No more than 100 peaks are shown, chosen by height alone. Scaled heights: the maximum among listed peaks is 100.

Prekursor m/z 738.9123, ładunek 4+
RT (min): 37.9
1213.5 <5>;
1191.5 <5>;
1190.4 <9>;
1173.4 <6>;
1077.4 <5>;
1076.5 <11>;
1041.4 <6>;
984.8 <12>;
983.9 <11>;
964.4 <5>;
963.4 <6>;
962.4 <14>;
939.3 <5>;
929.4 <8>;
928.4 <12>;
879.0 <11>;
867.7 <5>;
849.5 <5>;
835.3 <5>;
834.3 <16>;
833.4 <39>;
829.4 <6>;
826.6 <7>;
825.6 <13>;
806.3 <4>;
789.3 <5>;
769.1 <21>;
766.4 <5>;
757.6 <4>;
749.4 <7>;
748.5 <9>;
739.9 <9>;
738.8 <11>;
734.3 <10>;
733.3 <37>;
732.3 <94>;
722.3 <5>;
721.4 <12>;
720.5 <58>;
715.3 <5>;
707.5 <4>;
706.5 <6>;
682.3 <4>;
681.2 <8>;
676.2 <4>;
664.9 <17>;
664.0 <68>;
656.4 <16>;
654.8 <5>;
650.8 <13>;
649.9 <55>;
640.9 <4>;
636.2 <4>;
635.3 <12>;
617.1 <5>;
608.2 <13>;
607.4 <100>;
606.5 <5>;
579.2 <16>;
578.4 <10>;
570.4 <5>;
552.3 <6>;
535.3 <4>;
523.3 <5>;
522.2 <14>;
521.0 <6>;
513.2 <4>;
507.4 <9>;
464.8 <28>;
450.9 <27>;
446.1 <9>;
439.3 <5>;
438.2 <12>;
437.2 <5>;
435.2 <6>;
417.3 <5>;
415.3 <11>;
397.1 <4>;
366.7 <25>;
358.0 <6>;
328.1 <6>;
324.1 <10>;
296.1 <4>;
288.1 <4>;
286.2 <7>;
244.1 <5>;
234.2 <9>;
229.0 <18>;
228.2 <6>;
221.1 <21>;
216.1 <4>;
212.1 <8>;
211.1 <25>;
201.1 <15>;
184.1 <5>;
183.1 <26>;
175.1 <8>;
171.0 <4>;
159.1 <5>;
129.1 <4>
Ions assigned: y1 +R = 175.1; y2 +L = 288.1; y3 +F = 435.2; y4 +S = 522.2; y5 +L = 635.3; y6 +P = 732.3; y6 2+ = 366.7; y7 +T = 833.4; y8 +E = 962.4; y9 +N = 1076.5; y10 +N = 1190.4; y13 2+ +PLI = 757.6; b2 +DI = 229.0; b3 +V = 328.1; b7 = 829.4; b7 2+ = 415.3; b8 +V = 928.4; b8 2+ = 464.8; b9 +I = 1041.4; b10 2+ +D = 579.2; b11 +G = 1213.5; b11 2+ = 607.4; b12 2+ +I = 664.0; b13 2+ +L = 720.5; b14 2+ +P = 769.1; b15 2+ +L = 825.6; y13-H2O 2+ = 748.5; y4 M+1 = 523.3; y5 M+1 = 636.2; y6 M+1 = 733.3; y7 M+1 = 834.3; b8 M+1 = 929.4; y8 M+1 = 963.4; y9 M+1 = 1077.4; y10 M+1 = 1191.5
Sequences that fit:
- DIVIHHNVIDGILPLINNETPLSFLR - confident, 99%
Explained intensity: 55%
Backbone bonds with an ion: 21 of 25
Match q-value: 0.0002
Residues the ladder does not order: D1-I2, I4-N7

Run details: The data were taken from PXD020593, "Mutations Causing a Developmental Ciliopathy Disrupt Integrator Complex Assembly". The study's record names Drosophila melanogaster and Homo sapiens. Enzyme: trypsin. The instrument was Orbitrap Fusion. Fragment masses are of low resolution, good to about 0.5 m/z.